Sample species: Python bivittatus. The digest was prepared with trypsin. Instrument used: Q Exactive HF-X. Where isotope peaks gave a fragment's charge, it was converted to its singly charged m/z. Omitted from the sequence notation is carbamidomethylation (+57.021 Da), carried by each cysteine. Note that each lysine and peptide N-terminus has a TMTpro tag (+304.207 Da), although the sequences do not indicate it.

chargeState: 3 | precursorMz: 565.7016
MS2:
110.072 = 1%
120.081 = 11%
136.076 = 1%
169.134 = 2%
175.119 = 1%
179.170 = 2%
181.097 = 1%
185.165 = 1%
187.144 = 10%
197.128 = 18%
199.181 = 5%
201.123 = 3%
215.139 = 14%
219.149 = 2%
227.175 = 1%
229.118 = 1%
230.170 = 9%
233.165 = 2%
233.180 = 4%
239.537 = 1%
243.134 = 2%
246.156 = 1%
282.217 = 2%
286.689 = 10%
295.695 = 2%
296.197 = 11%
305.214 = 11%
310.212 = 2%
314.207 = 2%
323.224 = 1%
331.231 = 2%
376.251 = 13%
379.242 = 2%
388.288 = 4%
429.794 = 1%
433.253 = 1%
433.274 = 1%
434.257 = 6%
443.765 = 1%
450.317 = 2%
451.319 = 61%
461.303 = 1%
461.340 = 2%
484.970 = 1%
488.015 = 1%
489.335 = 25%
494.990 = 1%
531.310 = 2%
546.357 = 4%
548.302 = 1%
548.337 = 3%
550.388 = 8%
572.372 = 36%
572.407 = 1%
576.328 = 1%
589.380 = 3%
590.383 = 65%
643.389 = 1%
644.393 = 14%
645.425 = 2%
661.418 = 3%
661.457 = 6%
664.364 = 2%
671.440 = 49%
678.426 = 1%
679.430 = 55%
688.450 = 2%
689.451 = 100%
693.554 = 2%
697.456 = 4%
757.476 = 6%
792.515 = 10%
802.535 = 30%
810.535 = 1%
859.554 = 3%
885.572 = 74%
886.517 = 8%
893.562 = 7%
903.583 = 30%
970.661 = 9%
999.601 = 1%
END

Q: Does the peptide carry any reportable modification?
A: No, none.

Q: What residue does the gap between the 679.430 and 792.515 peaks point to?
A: For a gap of 113.085, the match is leucine or isoleucine (L/I), with residue mass 113.084.

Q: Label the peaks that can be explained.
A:
451.32 y1 +K
679.43 y3 +LD
792.52 y4 +L
893.56 y5 +T
376.25 b1 +A
489.34 b2 +I
590.38 b3 +T
689.45 b4 +V
802.54 b5 +L
903.58 b6 +T
548.34 y2-18
661.42 y3-18
572.37 b3-18
671.44 b4-18
885.57 b6-18
461.34 a2
661.46 a4
187.14 internal IT-28
197.13 internal IT-18
199.18 internal LL-28
201.12 internal TV
215.14 internal IT
227.18 internal LL
229.12 internal LD
296.20 internal ITV-18
314.21 internal ITV
305.21 tag ion

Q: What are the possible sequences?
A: AITVLTLLDK (prob. 99%)